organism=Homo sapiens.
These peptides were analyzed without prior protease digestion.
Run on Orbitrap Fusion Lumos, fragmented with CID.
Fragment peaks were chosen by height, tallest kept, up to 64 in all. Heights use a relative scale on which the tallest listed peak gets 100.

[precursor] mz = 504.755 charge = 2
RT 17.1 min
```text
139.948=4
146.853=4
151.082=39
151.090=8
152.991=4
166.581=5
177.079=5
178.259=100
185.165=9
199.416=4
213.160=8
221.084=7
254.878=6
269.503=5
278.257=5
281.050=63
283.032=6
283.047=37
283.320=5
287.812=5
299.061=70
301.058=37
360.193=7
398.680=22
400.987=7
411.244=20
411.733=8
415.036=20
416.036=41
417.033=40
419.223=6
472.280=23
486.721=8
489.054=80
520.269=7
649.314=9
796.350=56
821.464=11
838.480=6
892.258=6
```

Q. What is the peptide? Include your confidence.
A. IVM[Oxidation]ETGNTK
Conf.: 0.99
Alternatives: none close

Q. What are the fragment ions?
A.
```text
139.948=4 ?
146.853=4 ?
151.082=39 ?
151.090=8 ?
152.991=4 ?
166.581=5 ?
177.079=5 ?
178.259=100 ?
185.165=9 a(2)
199.416=4 ?
213.160=8 b(2)
221.084=7 ?
254.878=6 ?
269.503=5 ?
278.257=5 ?
281.050=63 ?
283.032=6 ?
283.047=37 ?
283.320=5 ?
287.812=5 ?
299.061=70 ?
301.058=37 ?
360.193=7 b(3)
398.680=22 y(7)^2
400.987=7 ?
411.244=20 ?
411.733=8 ?
415.036=20 ?
416.036=41 ?
417.033=40 ?
419.223=6 y(4)
472.280=23 ?
486.721=8 ?
489.054=80 ?
520.269=7 y(5)
649.314=9 y(6)
796.350=56 y(7)
821.464=11 ?
838.480=6 ?
892.258=6 ?
```